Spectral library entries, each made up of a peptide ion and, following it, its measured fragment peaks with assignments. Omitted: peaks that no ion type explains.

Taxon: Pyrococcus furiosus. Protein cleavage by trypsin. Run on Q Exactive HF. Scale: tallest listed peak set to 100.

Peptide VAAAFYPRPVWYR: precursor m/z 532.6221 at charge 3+
112.088 (8) immonium R-NH3
120.081 (42) immonium F
136.075 (26) immonium Y
143.118 (78) a2
158.093 (8) y1-NH3
171.113 (36) b2
175.120 (37) y1
290.148 (7) int. AAF
642.335 (15) y9++
677.858 (13) y10++
713.374 (100) y11++
720.385 (17) b7
748.895 (47) y12++
956.509 (28) b9-NH3
Probability correct: 99%

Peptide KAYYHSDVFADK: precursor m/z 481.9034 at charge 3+
110.072 (84) immonium H
120.081 (49) immonium F
129.102 (100) y1-H2O
130.086 (39) y1-NH3
136.076 (57) immonium Y
147.113 (37) y1
183.113 (13) b2-NH3
203.067 (3) int. SD
207.113 (27) int. AY-CO
225.098 (5) int. HS
235.108 (5) int. AY
247.143 (6) int. VF
262.140 (26) y2
301.131 (16) int. YH
333.179 (18) y3
334.140 (4) int. FAD
340.125 (4) int. HSD
424.682 (18) b7-NH3++
433.197 (14) b7++
450.714 (9) y8-H2O++
459.720 (11) y8++
464.193 (5) int. YYH
480.247 (12) y4
541.249 (5) y9++
579.312 (6) y5
658.307 (6) y11++
694.345 (3) y6
781.369 (9) y7
Probability correct: 99%